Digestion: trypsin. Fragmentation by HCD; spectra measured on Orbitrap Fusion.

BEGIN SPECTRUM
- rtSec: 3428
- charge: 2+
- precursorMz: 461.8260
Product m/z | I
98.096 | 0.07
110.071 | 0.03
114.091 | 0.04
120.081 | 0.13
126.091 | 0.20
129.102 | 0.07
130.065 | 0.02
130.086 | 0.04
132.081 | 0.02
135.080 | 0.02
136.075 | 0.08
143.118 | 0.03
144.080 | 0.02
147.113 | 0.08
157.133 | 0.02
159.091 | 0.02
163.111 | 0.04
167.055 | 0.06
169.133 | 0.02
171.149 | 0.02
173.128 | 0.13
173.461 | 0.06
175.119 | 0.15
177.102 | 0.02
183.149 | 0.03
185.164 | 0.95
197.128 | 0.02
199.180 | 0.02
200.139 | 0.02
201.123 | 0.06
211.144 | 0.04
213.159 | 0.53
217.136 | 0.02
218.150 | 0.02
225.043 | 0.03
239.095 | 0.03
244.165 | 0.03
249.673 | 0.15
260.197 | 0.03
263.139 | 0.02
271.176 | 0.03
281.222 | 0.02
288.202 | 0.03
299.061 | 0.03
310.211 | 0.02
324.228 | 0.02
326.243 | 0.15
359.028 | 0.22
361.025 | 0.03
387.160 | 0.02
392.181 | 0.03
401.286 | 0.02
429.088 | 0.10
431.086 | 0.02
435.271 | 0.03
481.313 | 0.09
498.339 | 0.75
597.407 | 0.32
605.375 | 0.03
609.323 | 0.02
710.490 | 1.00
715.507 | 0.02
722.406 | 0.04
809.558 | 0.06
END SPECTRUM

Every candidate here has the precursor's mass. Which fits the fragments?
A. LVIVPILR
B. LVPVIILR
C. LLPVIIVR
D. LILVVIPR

(A)
Looking at matched b and y ions, we get 10 for A, 7 for B, 3 for C and 2 for D.

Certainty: very likely
Fragment matches: 169.133 = int VP-CO, 175.119 = y(1), 183.149 = int PI-CO, 185.164 = a(2), 197.128 = int VP, 211.144 = int PI, 213.159 = b(2), 249.673 = y(4)^2, 271.176 = y(2)-NH3, 288.202 = y(2), 310.211 = int IVP, 324.228 = int PIL, 326.243 = b(3), 401.286 = y(3), 481.313 = y(4)-NH3, 498.339 = y(4), 597.407 = y(5), 710.490 = y(6), 809.558 = y(7)